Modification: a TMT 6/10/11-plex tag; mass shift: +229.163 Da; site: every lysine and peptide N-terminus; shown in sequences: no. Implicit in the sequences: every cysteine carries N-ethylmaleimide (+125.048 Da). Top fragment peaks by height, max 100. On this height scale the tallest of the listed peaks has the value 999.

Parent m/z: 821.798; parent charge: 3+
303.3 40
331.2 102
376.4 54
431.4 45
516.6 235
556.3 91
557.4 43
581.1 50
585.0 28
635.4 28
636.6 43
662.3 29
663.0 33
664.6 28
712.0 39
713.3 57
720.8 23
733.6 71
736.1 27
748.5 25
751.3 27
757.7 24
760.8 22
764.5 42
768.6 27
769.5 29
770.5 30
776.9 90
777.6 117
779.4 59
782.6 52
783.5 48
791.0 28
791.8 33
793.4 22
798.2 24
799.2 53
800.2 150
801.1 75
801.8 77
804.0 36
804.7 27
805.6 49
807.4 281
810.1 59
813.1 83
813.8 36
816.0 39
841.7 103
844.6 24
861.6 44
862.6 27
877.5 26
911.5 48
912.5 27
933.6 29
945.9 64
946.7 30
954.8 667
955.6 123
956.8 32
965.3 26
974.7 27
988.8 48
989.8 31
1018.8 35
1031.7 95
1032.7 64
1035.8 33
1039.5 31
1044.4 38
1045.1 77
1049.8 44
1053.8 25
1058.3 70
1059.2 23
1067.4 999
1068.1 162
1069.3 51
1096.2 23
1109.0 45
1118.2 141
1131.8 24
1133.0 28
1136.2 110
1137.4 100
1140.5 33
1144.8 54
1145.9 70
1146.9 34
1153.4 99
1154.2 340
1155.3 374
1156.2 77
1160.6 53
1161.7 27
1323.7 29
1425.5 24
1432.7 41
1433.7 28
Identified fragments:
  303.3 a1
  331.2 b1
  376.4 y1
  516.6 y5²⁺
  556.3 b3
  557.4 b3 iso1
  733.6 y2
  748.5 y9²⁺
  776.9 y10²⁺
  782.6 b5
  841.7 y11²⁺
  861.6 y3
  862.6 y3 iso1
  911.5 b6
  912.5 b6 iso1
  954.8 y13²⁺
  974.7 y4
  1031.7 y5
  1032.7 y5 iso1
  1039.5 b8
  1067.4 y15²⁺
  1140.5 b9
  1160.6 y6
  1161.7 y6 iso1
  1432.7 b11
  1433.7 b11 iso1
Proposed sequence: TPQPEEGATYEGIQKK
How sure: 0.99
Mods: only the fixed ones | Calculated mass: 2462.3625 Da | Bonds covered: 13 of 15 | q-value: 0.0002 | Protein match: Mitochondrial 10-formyltetrahydrofolate dehydrogenase (Aldh1l2, Q8K009) | Residues: 213-228 | Species: Mus musculus | Precursor neutral mass: 2462.372 Da | Order not fixed by the main ion series: P2-Q3, P4-E5

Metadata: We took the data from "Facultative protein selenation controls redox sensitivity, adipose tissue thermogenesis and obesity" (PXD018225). Origin (species): Mus musculus. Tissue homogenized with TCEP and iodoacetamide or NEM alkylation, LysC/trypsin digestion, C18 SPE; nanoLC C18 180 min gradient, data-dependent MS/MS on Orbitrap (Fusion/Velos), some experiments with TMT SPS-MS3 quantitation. The enzyme used for digestion was trypsin. Instrument and fragmentation method: LTQ Orbitrap Velos, CID. Fragment m/z values are accurate only to about 0.5.